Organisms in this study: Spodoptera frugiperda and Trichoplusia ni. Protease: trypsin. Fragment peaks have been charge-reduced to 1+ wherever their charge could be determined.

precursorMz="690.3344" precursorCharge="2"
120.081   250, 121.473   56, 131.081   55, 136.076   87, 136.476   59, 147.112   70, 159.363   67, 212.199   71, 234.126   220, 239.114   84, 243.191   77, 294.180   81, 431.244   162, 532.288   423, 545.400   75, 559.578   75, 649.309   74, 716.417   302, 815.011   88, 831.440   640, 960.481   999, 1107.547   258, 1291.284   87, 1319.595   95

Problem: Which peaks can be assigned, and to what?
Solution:
Imm-F	120.081
a_2	131.081
y_1	147.112
int. TH	239.114
y_2	294.180
y_3	431.244
y_4	532.288
y_6	716.417
y_7	831.440
y_8	960.481
y_9	1107.547

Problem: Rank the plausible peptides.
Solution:
#1 ASNFEDAITHFK - secure